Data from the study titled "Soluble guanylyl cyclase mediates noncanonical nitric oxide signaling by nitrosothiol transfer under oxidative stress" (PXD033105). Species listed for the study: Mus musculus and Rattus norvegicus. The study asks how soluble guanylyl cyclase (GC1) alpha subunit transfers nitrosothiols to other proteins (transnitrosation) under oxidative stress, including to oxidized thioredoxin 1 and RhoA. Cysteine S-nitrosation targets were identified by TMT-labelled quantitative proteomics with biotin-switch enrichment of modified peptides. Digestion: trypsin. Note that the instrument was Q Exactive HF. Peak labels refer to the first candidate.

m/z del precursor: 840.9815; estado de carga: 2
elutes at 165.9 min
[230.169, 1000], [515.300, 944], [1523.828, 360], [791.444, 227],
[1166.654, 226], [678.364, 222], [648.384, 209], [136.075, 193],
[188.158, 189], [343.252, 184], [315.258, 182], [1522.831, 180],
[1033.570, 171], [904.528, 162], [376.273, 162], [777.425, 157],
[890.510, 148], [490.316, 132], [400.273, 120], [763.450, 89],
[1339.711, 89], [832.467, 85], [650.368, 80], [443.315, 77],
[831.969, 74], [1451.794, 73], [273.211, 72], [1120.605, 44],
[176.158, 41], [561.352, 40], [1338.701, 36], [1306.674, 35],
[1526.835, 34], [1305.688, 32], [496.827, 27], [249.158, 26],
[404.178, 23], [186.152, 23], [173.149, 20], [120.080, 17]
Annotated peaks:
  376.273 y(1) +K[TMT6plex]
  490.316 y(2) +N
  561.352 y(3) +A
  648.384 y(4) +S
  777.425 y(5) +E
  890.510 y(6) +L
  1166.654 y(8) +YL
  1338.701 y(10) +GD
  343.252 b(1) +[TMT6plex]-L
  400.273 b(2) +G
  515.300 b(3) +D
  678.364 b(4) +Y
  791.444 b(5) +L
  904.528 b(6) +L
  1033.570 b(7) +E
  1120.605 b(8) +S
  1305.688 b(10) +AN
  315.258 a(1)
  650.368 a(4)
  763.450 a(5)
  831.969 precursor-18^2
  832.467 precursor-17^2
  136.075 imm. Y
  230.169 cleaved tag
Peptide: [TMT6plex]-LGDYLLESANK[TMT6plex] (prob. 0.99)
Molecular formula: C70[13C]8H127N15[15N]2O23
Calculated monoisotopic mass: 1679.9500 Da
Precursor error: -0.9 ppm
Backbone bonds with an ion: 10 of 10
Protein match: Plasminogen activator inhibitor 2 type A (Serpinb2, P29524)
Location: 119-129
Measured neutral mass: 1679.948 Da
Order taken from the database: none